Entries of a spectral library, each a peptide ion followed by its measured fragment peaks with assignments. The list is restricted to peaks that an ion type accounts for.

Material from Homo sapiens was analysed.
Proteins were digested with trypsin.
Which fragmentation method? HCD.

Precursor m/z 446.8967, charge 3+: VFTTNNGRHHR
110.0715 53 imm H
120.0810 60 imm F
175.1191 24 y1
219.1492 44 a2
247.1472 10 b2
275.1243 11 internal HH
312.1772 2 y2
437.2133 1 b8-NH3++
449.2356 7 b4
496.2495 19 y8++
537.7703 8 y9-H2O++
538.2623 15 y9-NH3++
546.7739 100 y9++
611.3040 26 y10-H2O++
620.3073 42 y10++
645.3257 1 y5-NH3
873.4239 3 b8-NH3
890.4382 2 b8
Probability: 99%

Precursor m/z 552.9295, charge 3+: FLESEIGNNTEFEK
102.0555 15 imm E
120.0811 100 imm F
129.1024 31 y1-H2O
130.0864 16 y1-NH3
147.1130 23 y1
233.1653 35 a2
258.1450 14 y2-H2O
261.1601 15 b2
276.1565 8 y2
328.1147 10 internal ESE-H2O
346.1241 5 internal ESE
390.2033 6 b3
423.2272 17 y3
459.2236 4 b4-H2O
477.2368 3 b4
534.2525 6 y4-H2O
653.3214 7 y5
750.3342 3 y6-NH3
921.4035 9 y8-NH3
938.4233 7 y8
Probability: 99%

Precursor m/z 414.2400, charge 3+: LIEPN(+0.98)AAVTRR
112.0871 2 imm R-NH3
157.1085 1 y1-H2O
158.0920 2 y1-NH3
159.0774 1 internal N(+0.98)A-CO
175.1188 26 y1
185.0922 2 internal PN(+0.98)-CO
187.0706 1 internal N(+0.98)A
199.1803 79 a2
213.0869 6 internal PN(+0.98)
215.1389 3 internal IE-CO
227.1750 15 b2
243.1326 1 internal IE
284.1227 3 internal PN(+0.98)A
301.6911 6 y5++
337.2083 100 y6++
355.1606 2 internal PN(+0.98)AA
386.2096 2 y7-NH3++
394.7220 12 y7++
432.2655 3 y3
443.2487 52 y8++
498.7639 35 y9-H2O++
507.7675 20 y9++
514.3083 13 y4-NH3
531.3340 2 y4
564.3136 8 y10++
585.3481 8 y5-NH3
656.3828 6 y6-NH3
673.4089 2 y6
771.4141 3 y7-NH3
Probability: 99%

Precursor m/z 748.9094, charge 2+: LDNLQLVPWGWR
159.0928 1 imm W
175.1201 4 y1
200.1402 5 internal NL-CO
201.1245 3 a2
228.1351 3 internal NL
229.1195 6 b2
230.0783 5 internal DN
242.1508 5 internal LQ
256.1462 5 internal PW-CO
284.1404 4 internal PW
315.1665 1 a3
325.1517 2 b3-H2O
341.1625 3 internal PWG
341.2200 2 internal QLV
343.1629 23 b3
355.2362 2 internal LQL
356.1945 4 internal NLQ
383.2081 3 internal VPW
400.2116 1 y3-H2O
418.2209 3 y3
428.2514 7 a4
456.2474 7 b4
471.2239 3 internal DNLQ
566.2927 1 b5-H2O
567.2798 8 b5-NH3
584.3094 6 b5
604.3042 1 y4
680.3624 8 b6-NH3
684.3323 8 y5-NH3
697.3934 3 b6
701.3548 100 y5
779.4395 5 b7-NH3
800.4218 33 y6
913.5080 40 y7
1024.5472 6 y8-NH3
1041.5676 34 y8
1079.5973 2 b9
1154.6504 8 y9
Probability: 99%

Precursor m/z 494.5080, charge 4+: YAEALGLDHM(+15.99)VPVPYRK
136.0757 55 imm Y
147.1125 7 y1
173.0920 9 internal AE-CO
201.0869 13 internal AE
207.1126 34 a2
233.1294 3 internal PY-CO
235.1075 19 b2
253.0933 2 internal DH
261.1236 1 internal PY
272.1238 8 internal AEA
282.1685 11 y4++
286.1886 1 y2-NH3
303.2138 1 y2
364.1501 7 b3
400.1290 3 internal DHM(+15.99)
417.2270 4 internal PYR
435.1851 6 b4
466.2756 7 y3
546.3018 6 y4-NH3
548.2744 4 b5
559.2523 7 b10++
563.3302 100 y4
571.8104 3 y9++
629.3177 6 y10++
662.3986 4 y5
682.3774 6 y12-CH4SO++
714.3758 11 y12++
738.9221 2 y13-CH4SO++
755.3790 3 b14++
759.4515 34 y6
770.9213 4 y13++
774.4332 3 y14-CH4SO++
806.4363 4 y14++
858.5278 5 y7
941.5624 2 y8-CH4SO
1053.5050 3 b10-CH4SO
1117.5063 3 b10
Probability: 99%